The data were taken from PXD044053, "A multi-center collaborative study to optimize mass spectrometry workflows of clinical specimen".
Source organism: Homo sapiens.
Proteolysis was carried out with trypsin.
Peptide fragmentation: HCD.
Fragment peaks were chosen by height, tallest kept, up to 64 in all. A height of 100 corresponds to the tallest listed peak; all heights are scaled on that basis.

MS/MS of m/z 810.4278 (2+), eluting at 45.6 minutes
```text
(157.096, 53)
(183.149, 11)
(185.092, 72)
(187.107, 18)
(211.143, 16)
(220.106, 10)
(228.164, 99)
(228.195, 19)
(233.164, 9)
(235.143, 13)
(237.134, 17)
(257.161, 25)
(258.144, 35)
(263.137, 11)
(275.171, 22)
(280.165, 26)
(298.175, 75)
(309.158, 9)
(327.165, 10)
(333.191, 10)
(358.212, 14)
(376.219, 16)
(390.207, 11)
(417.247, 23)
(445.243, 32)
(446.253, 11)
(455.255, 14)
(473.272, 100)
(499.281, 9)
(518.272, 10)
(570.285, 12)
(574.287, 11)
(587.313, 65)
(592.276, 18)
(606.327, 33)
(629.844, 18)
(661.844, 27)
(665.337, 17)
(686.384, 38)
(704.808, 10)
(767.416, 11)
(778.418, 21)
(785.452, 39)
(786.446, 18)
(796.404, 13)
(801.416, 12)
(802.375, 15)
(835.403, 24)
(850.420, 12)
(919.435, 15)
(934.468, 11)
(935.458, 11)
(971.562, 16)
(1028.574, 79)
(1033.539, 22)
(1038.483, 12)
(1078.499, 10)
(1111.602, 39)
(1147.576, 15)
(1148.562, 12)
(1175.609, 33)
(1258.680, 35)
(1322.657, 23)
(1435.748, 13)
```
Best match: SPLFM(+15.99)GK(+58.01)VVNPTQK (0.75)
Explained peaks:
```text
(157.096, 53) <a2>
(183.149, 11) <int. PL-CO>
(185.092, 72) <b2>
(187.107, 18) <?>
(211.143, 16) <int. PL>
(220.106, 10) <?>
(228.164, 99) <?>
(228.195, 19) <?>
(233.164, 9) <?>
(235.143, 13) <?>
(237.134, 17) <?>
(257.161, 25) <y2-H2O>
(258.144, 35) <y2-NH3>
(263.137, 11) <?>
(275.171, 22) <y2>
(280.165, 26) <b3-H2O>
(298.175, 75) <b3>
(309.158, 9) <?>
(327.165, 10) <int. PTQ>
(333.191, 10) <?>
(358.212, 14) <y3-H2O>
(376.219, 16) <y3>
(390.207, 11) <?>
(417.247, 23) <a4>
(445.243, 32) <b4>
(446.253, 11) <?>
(455.255, 14) <y4-H2O>
(473.272, 100) <y4>
(499.281, 9) <?>
(518.272, 10) <?>
(570.285, 12) <y5-NH3>
(574.287, 11) <b10++>
(587.313, 65) <y5>
(592.276, 18) <b5>
(606.327, 33) <?>
(629.844, 18) <y11-CH4SO++>
(661.844, 27) <y11++>
(665.337, 17) <?>
(686.384, 38) <y6>
(704.808, 10) <?>
(767.416, 11) <?>
(778.418, 21) <?>
(785.452, 39) <y7>
(786.446, 18) <?>
(796.404, 13) <?>
(801.416, 12) <precursor-H2O++>
(802.375, 15) <?>
(835.403, 24) <b7>
(850.420, 12) <?>
(919.435, 15) <?>
(934.468, 11) <b8>
(935.458, 11) <?>
(971.562, 16) <y8>
(1028.574, 79) <y9>
(1033.539, 22) <b9>
(1038.483, 12) <?>
(1078.499, 10) <?>
(1111.602, 39) <y10-CH4SO>
(1147.576, 15) <b10>
(1148.562, 12) <?>
(1175.609, 33) <y10>
(1258.680, 35) <y11-CH4SO>
(1322.657, 23) <y11>
(1435.748, 13) <y12>
```